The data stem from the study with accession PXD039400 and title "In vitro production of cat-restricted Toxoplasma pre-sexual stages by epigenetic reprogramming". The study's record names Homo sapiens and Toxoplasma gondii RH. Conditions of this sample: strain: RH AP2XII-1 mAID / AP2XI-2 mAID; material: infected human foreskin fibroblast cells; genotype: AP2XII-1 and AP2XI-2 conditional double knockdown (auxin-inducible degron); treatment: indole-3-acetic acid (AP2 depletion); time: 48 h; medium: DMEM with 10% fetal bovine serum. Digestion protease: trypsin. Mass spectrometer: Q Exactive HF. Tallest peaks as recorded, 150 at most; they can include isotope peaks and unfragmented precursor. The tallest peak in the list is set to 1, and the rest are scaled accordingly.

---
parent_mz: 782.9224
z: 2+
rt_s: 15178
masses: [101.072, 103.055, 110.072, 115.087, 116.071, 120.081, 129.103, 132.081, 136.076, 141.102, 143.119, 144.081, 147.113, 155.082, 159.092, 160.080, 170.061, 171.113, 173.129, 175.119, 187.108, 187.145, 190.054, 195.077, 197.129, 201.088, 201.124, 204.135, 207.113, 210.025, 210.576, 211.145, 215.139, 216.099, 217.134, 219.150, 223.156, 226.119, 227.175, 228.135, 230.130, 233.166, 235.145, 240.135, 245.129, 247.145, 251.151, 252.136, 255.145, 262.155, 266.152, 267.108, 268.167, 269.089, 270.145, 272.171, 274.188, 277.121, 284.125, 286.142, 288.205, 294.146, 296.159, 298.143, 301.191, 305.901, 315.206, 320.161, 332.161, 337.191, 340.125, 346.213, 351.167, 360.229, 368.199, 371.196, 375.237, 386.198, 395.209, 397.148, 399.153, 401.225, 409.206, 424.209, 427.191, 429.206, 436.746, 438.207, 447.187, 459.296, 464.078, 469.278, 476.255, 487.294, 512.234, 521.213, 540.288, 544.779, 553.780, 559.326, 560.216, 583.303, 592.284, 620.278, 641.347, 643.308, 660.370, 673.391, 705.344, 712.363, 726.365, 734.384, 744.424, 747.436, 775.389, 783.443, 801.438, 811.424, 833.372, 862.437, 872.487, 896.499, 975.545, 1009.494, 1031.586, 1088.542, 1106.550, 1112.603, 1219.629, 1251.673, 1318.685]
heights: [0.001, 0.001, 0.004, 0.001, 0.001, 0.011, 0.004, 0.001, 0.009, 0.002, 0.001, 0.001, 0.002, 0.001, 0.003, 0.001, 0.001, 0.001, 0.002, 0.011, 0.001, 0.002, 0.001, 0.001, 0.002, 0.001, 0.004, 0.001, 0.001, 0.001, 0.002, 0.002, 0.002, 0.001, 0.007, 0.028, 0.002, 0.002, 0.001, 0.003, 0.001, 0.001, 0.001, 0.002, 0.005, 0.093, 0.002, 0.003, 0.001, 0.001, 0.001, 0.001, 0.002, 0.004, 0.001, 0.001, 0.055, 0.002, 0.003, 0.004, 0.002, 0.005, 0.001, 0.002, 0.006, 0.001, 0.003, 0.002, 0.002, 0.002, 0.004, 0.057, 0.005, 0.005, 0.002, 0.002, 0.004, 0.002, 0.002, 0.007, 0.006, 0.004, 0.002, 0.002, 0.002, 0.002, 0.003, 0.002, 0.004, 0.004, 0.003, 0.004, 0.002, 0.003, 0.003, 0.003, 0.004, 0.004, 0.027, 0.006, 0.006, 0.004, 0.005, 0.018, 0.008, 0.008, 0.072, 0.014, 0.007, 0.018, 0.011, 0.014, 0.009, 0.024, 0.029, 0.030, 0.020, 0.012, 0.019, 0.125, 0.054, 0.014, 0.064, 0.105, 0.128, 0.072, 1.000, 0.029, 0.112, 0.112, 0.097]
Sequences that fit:
#1 VFVLPFSDTLGDVR (confidence 99%)
Modified residues: none; Formula: C73H113N17O21; Mass error: +0.4 ppm; Matched intensity: 71%; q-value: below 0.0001; Species: Toxoplasma gondii; Observed mass: 1563.830 Da; Residues whose order the peaks leave open: V1-F2, L10-D12
Identified fragments:
m/z 175.119: y1
m/z 274.188: y2
m/z 559.326: y5
m/z 660.370: y6
m/z 775.389: y7
m/z 862.437: y8
m/z 1009.494: y9
m/z 1106.550: y10
m/z 553.780: y10(2+)
m/z 1219.629: y11
m/z 1318.685: y12
m/z 247.145: b2
m/z 346.213: b3
m/z 459.296: b4
m/z 429.206: y4-17
m/z 1088.542: y10-18
m/z 544.779: y10-18(2+)
m/z 219.150: a2
m/z 143.119: internal LG-28
m/z 171.113: internal LG
m/z 187.145: internal TL-28
m/z 197.129: internal TL-18
m/z 211.145: internal LP
m/z 215.139: internal TL
m/z 217.134: internal PF-28
m/z 245.129: internal PF
m/z 286.142: internal LGD
m/z 332.161: internal PFS
m/z 360.229: internal FVL
m/z 447.187: internal PFSD
m/z 120.081: Imm-F